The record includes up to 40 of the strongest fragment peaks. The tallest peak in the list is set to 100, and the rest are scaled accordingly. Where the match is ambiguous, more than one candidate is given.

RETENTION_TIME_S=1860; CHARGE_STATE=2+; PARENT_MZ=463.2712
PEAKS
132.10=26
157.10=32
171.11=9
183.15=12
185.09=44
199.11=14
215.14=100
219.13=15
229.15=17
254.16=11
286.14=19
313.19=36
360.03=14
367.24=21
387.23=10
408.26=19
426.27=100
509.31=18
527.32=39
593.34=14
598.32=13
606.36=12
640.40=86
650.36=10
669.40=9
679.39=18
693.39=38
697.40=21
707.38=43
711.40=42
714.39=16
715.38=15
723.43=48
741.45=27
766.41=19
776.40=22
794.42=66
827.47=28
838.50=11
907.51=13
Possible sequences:
#1 SPTPSKIPV - 0.99
Mods: none; Formula: C42H72N10O13; Calculated monoisotopic mass: 924.5280 Da; Mass error: -0.2 ppm; Matched intensity: 55%; Bond coverage: 5 of 8; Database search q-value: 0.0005; Source protein: Tastin (TROAP, Q12815); Species: Homo sapiens; Precursor neutral mass: 924.528 Da; Order taken from the database: P4-K6, P8-V9
Labelled peaks:
  157.10 a2
  171.11 PT-CO internal
  185.09 b2
  199.11 PT internal
  215.14 y2
  286.14 b3
  313.19 PSK internal
  426.27 PSKI internal
  598.32 b6
  640.40 y6
  693.39 b7-H2O
  711.40 b7
  723.43 y7-H2O
  741.45 y7
  838.50 y8

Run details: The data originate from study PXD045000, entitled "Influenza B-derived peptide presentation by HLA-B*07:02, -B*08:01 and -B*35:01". organism=Homo sapiens. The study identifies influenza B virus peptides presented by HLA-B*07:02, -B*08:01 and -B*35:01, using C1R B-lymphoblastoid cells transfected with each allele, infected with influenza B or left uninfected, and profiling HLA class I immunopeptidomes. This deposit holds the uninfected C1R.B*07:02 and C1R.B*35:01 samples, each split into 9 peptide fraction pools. Conditions of this sample: strain: C1R.B*07:02; material: B-lymphoblastoid cells; genotype: transfected with HLA-B*07:02; treatment: uninfected; extract: HLA class I peptides immunopurified with W6/32 antibody; fraction: pool 2. The experiment did not involve protease digestion of the sample. What were the spectra measured on? Q Exactive.